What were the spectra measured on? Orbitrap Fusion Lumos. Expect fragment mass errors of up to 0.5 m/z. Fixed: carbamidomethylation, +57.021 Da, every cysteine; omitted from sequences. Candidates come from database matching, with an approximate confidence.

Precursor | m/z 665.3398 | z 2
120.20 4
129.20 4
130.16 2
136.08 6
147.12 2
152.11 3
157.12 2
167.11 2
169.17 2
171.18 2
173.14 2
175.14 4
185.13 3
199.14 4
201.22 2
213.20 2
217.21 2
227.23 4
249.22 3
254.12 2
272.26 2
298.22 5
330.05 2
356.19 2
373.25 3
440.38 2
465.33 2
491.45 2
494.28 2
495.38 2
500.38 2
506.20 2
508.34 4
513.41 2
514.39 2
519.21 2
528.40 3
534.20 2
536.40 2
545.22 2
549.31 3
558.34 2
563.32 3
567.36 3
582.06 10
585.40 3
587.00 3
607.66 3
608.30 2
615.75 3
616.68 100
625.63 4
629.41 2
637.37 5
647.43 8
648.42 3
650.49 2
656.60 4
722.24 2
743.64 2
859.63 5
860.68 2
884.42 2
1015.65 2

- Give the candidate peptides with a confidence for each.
  S[Phospho]FRPDFVLIR (confidence 0.99)

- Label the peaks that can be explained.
  p-H3PO4++ 616.68, y9++ 582.06, y5 647.43, y7 859.63, F immonium 120.20, y1 175.14, y8++ 508.34, y5 isotope 648.42, b5-H3PO4 585.40, b3-H3PO4 373.25, y5-H2O 629.41, y1-H2O 157.12, y4 500.38, y7 isotope 860.68, b2-H3PO4 217.21

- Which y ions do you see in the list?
  y1, y4, y5, y7, y8 and y9.

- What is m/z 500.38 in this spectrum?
  What appears at m/z 500.38 is y4, namely the last 4 residues (VLIR), charge 1+.

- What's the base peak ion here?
  m/z 616.68 is p-H3PO4++: the whole peptide after loss of phosphoric acid.

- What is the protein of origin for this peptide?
  Synapsin-2 (SYN2, Q92777), residues 177 to 186.